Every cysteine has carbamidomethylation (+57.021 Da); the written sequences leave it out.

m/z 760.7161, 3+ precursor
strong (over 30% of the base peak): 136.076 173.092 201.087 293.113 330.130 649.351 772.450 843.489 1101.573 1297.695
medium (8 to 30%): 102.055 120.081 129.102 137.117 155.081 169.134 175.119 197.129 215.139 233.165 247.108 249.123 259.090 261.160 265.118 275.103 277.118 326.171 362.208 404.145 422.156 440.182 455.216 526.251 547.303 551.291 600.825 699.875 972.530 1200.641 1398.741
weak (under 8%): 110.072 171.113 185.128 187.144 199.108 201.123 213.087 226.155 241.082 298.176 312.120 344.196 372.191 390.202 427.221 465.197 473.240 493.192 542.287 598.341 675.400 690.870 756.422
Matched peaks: y1 at 175.119, y5 at 547.303, y6 at 675.400, y7 at 772.450, y8 at 843.489, y9 at 972.530, y10 at 1101.573, y10++ at 551.291, y11 at 1200.641, y11++ at 600.825, y12 at 1297.695, y12++ at 649.351, y13 at 1398.741, y13++ at 699.875, y14++ at 756.422, b2 at 201.087, b3 at 330.130, b4 at 493.192, y10-H2O++ at 542.287, y13-H2O++ at 690.870, b3-H2O at 312.120, a2 at 173.092, a4 at 465.197, int(PV-CO) at 169.134, int(TP-CO) at 171.113, int(LA) at 185.128, int(LT-CO) at 187.144, int(PV) at 197.129, int(TP) at 199.108, int(LT) at 215.139, int(PK) at 226.155, int(FL-CO) at 233.165, int(EE-H2O) at 241.082, int(EF-CO) at 249.123, int(EE) at 259.090, int(FL) at 261.160, int(EY-CO) at 265.118, int(EY-H2O) at 275.103, int(EF) at 277.118, int(EY) at 293.113, int(TPV) at 298.176, int(PVE) at 326.171, int(FLT-H2O) at 344.196, int(FLT) at 362.208, int(EFL-H2O) at 372.191, int(EFL) at 390.202, int(EEY-H2O) at 404.145, int(EEY) at 422.156, int(TPVE) at 427.221, int(YEF) at 440.182, int(PVEE) at 455.216, int(PVEEA) at 526.251, int(PKGMLA) at 598.341, immonium E at 102.055, immonium F at 120.081, immonium Y at 136.076
Peptide call: AEEYEFLTPVEEAPKGMLAR
Match confidence: 99%
Modifications: none; Monoisotopic mass: 2279.1144 Da; Mass error: +5.3 ppm; Neutral mass: 2279.126 Da

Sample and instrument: The sample was obtained from Homo sapiens. Enzyme used for proteolysis: trypsin. Fragmentation | HCD.